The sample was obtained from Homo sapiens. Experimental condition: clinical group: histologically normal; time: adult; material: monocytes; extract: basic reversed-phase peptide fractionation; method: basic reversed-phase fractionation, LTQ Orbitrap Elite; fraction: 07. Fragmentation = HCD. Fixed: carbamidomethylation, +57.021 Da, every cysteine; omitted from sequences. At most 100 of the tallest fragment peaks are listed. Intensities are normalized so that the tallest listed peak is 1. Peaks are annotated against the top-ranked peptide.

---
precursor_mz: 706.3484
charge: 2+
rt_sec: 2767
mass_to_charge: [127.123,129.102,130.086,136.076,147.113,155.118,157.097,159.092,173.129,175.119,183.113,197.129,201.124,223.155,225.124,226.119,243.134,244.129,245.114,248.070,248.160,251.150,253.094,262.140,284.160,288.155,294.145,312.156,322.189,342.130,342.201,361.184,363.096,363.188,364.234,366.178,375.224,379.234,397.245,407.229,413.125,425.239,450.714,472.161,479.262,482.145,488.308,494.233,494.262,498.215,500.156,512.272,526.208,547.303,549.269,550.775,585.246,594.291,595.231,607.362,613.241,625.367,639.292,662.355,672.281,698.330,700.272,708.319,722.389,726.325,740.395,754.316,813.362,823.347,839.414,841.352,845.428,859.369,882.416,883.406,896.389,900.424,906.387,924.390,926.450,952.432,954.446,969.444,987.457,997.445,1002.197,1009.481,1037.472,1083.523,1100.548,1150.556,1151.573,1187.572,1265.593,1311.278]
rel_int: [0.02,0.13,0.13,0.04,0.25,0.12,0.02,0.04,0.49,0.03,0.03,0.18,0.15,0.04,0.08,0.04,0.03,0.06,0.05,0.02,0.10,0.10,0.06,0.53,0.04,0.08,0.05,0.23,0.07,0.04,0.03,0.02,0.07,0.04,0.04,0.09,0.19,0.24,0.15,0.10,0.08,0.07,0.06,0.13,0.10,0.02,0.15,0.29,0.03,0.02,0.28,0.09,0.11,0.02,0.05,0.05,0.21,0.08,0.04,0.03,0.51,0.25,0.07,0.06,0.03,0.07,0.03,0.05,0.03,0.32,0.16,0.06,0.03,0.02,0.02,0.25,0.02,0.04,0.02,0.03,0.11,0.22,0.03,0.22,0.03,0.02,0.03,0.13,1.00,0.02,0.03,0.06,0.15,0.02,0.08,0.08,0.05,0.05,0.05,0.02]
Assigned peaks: y1-18 (129.102) | y1-17 (130.086) | y1 (147.113) | int(LS-28) (173.129) | int(LS-18) (183.113) | a2 (197.129) | int(LS) (201.124) | int(HL-28) (223.155) | b2 (225.124) | y2-18 (244.129) | y2-17 (245.114) | int(SC) (248.070) | int(HL) (251.150) | int(DH) (253.094) | y2 (262.140) | a3 (284.160) | int(SIS) (288.155) | b3-18 (294.145) | b3 (312.156) | int(LID) (342.201) | int(SCD) (363.096) | int(HLI) (364.234) | int(DHL) (366.178) | y3 (375.224) | a4 (397.245) | b4-18 (407.229) | int(CDH) (413.125) | b4 (425.239) | y7^2 (450.714) | int(DHLI) (479.262) | y4 (488.308) | y8^2 (494.233) | b5-18 (494.262) | int(SCDH) (500.156) | b5 (512.272) | int(CDHL) (526.208) | y9^2 (550.775) | y10^2 (594.291) | y5-18 (607.362) | y5 (625.367) | y6-18 (722.389) | y6 (740.395) | y7-18 (882.416) | y7-17 (883.406) | a8 (896.389) | y7 (900.424) | b8-18 (906.387) | b8 (924.390) | y8-18 (969.444) | y8 (987.457) | a9 (1009.481) | b9 (1037.472) | y9-17 (1083.523) | y9 (1100.548) | b10 (1150.556) | y10 (1187.572) | b11 (1265.593)
Assignment: [-17.0265]-QLSISCDHLIDK, 0.99
Calculated mass: 1410.6813 Da
Precursor error: +0.7 ppm
Explained intensity: 70%
Backbone bonds with an ion: 10 of 11
From protein: Copine-1 (CPNE1, Q99829)
Protein positions: 9-20
Species: Homo sapiens
Precursor neutral mass: 1410.682 Da
Order not fixed by the main ion series: Q1-L2